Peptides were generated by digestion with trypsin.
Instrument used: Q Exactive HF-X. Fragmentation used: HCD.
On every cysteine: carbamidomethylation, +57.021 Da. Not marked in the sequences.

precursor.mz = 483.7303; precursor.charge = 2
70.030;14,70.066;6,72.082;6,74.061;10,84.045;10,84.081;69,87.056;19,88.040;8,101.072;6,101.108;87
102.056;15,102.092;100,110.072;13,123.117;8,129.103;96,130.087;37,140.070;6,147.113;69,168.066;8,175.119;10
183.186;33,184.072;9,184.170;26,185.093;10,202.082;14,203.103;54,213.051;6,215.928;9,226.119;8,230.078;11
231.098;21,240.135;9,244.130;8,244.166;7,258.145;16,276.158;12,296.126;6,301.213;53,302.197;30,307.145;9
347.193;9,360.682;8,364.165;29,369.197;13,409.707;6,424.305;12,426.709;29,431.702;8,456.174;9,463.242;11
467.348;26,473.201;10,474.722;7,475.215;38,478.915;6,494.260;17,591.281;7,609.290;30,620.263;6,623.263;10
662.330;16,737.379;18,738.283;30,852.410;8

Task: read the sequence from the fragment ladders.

Precursor at m/z 483.7303 and 2+, hence neutral mass 965.446 Da.

Start at 19.018 (water plus a proton) and follow the y series from the C-terminus:
y1 147.113: +128.095 = K
y2 276.158: +129.045 = E
y3 347.193: +71.035 = A
y4 494.260: +147.067 = F
y5 609.290: +115.030 = D
y6 737.379: +128.089 = K
y7 852.410: +115.031 = D
From: last y ion; to: whole peptide (MH+); difference: 114.04 = N

b series, read from the N-terminus, starting from a proton (1.007):
b2 230.078: +229.071 = a gap, perhaps D + N
b4 473.201: +243.123 = a gap, perhaps D + K, or R + S
b5 620.263: +147.062 = F
Taking water and the last b ion from MH+ leaves 328.18 = a gap, not read here

NDKDFAEK, calculated mass 965.445 Da, is the peptide that was matched.

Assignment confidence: 0.99
Assigned peaks: {"imm(E-H2O)": 84.045, "imm(K-NH3)": 84.081, "a1+": 87.056, "imm(D)": 88.040, "imm(K)": 101.108, "imm(E)": 102.056, "y1-H2O+": 129.103, "y1-NH3+": 130.087, "y1+": 147.113, "a2+": 202.082, "b2-NH3+": 213.051, "b2+": 230.078, "y2-H2O+": 258.145, "y2+": 276.158, "y3+": 347.193, "y6-NH3++": 360.682, "y6++": 369.197, "y7++": 426.709, "b4-NH3+": 456.174, "b4+": 473.201, "prec-H2O++": 474.722, "prec-NH3++": 475.215, "y4+": 494.260, "y5-H2O+": 591.281, "y5+": 609.290, "b5+": 620.263, "y6+": 737.379, "y7+": 852.410}